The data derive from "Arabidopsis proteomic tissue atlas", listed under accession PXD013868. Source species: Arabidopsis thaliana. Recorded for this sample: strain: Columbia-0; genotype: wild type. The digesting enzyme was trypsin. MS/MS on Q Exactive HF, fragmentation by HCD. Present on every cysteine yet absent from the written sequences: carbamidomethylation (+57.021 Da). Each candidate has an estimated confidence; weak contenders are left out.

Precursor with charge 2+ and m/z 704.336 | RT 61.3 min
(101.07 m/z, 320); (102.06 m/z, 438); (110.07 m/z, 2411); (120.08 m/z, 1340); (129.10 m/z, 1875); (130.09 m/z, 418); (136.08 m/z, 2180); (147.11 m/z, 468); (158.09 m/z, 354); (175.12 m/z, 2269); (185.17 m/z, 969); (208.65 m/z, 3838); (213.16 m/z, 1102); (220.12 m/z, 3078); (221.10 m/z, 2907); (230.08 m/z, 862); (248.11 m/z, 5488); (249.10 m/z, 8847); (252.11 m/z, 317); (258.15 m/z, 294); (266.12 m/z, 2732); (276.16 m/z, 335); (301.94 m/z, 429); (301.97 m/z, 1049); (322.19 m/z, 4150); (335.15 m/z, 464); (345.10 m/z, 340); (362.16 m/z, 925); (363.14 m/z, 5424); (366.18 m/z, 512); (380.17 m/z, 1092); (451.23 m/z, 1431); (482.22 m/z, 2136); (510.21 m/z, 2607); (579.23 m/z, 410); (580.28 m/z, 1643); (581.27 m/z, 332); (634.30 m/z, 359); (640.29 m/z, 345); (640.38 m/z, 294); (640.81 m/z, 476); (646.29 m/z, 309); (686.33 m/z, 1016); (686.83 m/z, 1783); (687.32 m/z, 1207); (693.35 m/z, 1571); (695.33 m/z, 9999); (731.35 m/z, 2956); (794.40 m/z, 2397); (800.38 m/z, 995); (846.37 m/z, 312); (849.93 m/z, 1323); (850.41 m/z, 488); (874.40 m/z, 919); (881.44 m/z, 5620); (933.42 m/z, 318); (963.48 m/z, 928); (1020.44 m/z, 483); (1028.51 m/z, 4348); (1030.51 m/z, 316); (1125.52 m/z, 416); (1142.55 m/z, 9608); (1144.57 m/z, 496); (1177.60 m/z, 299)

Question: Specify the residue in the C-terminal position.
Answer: Residue: arginine (R).

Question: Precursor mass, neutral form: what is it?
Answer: The value is 1406.657 Da, the product of (m/z − 1.00728) and 2.

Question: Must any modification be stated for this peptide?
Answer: No, none to report.

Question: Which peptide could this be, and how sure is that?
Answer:
1. QHNFSTIEEFR, 0.99

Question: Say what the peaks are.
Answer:
101.07: a1
102.06: E immonium
110.07: H immonium
120.08: F immonium
158.09: y1-17
175.12: y1
248.11: b2-18
249.10: b2-17
252.11: int(HN)
266.12: b2
322.19: y2
362.16: b3-18
363.14: b3-17
380.17: b3
451.23: y3
510.21: b4-17
695.33: parent-18^2
794.40: y6
881.44: y7
1028.51: y8
1125.52: y9-17
1142.55: y9
Likely also present: KKEEAIEHLGADDYVVSSDPAEMQR [z=4] - y5 634.30, y6 731.35, y7 846.37, y9 1020.44